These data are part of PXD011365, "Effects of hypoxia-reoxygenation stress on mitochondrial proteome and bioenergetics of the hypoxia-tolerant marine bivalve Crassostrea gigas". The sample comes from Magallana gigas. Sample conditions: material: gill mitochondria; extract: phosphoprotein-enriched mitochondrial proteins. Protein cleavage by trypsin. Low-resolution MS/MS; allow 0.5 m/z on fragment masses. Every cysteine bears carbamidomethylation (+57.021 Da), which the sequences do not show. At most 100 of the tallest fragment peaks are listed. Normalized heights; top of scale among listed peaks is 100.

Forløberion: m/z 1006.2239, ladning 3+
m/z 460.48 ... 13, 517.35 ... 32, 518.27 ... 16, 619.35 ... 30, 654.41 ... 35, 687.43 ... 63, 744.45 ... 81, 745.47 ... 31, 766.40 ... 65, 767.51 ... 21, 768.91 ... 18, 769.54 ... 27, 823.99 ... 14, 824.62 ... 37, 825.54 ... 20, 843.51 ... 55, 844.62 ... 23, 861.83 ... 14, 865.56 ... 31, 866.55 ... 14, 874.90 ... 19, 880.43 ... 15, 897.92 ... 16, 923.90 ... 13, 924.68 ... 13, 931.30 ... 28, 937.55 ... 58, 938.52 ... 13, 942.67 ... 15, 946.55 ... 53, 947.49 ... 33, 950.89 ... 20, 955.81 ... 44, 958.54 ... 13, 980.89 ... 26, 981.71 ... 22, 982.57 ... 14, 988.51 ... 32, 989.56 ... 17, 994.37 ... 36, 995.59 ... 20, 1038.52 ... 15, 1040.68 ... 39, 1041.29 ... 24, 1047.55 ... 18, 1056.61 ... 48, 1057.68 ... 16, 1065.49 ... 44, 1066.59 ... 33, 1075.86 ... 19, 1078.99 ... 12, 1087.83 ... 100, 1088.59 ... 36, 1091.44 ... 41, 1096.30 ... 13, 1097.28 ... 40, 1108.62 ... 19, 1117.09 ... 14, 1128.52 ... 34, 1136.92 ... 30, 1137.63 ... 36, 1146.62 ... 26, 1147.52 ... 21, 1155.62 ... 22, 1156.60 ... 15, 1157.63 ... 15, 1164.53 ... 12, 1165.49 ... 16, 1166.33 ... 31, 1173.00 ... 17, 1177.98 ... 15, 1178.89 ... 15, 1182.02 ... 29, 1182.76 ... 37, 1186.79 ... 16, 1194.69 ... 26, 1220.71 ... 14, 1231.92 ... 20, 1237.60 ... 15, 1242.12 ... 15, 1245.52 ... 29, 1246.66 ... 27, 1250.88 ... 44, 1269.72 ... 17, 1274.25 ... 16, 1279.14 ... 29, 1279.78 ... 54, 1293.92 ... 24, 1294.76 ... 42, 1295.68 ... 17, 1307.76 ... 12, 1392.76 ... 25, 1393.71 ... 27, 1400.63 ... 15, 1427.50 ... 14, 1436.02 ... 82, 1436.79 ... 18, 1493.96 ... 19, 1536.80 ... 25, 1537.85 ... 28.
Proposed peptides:
- AIEQLVGLLNDQPEEVLVNVVGGLGELAK - confident
Chemical formula: C134H226N34O44; Precursor mass error: +0.2 ppm; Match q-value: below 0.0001; Observed mass: 3015.650 Da
Fragment ions: b(20)(2+) (1087.83), b(28)(2+) (1436.02), y(8) (744.45), y(7) (687.43), b(9) (937.55), y(9) (843.51), y(11) (1056.61), b(24)(2+) (1250.88), b(12) (1294.76), y(21)(2+) (1097.28), y(20)(2+) (1040.68), b(8) (824.62), b(6) (654.41), y(5) (517.35), y(8) M+1 (745.47), b(25)(2+) or y(25)-18(2+) (1279.14), y(9) M+1 (844.62), y(12) (1155.62), b(8) M+1 (825.54), y(24)(2+) (1231.92), b(16)(2+) (874.90), b(12) M+1 (1295.68), y(11) M+1 (1057.68), y(10) (942.67), y(12) M+1 (1156.60), b(9) M+1 (938.52)